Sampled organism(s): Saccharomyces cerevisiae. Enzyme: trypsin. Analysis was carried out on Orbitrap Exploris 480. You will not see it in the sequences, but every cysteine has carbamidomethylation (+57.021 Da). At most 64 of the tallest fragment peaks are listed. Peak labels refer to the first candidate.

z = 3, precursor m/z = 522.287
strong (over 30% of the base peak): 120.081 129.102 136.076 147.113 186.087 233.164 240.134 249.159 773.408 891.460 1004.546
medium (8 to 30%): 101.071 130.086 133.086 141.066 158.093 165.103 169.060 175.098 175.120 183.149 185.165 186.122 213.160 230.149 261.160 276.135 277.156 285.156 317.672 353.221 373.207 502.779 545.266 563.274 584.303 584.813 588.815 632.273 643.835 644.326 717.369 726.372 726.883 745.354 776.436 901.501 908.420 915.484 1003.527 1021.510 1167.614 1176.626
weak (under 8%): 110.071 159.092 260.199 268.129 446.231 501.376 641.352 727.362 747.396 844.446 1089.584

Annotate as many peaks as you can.
imm Y 136.076 | b2 186.087 | y1-18 129.102 | y7 891.460 | y8 1004.546 | y1 147.113 | b2-17 169.060 | y9^2 584.303 | y1-17 130.086 | b11-18^2 644.326 | y8^2 502.779 | y9 1167.614 | b3 285.156 | y6 776.436 | a2 158.093 | b3-17 268.129 | y7^2 446.231 | y2 260.199 | y12^2 747.396 | y4 501.376

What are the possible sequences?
{"ANVLYLDCDKLIK": 0.99}

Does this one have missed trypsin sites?
The count is 1, after K10.

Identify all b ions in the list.
b2 and b3.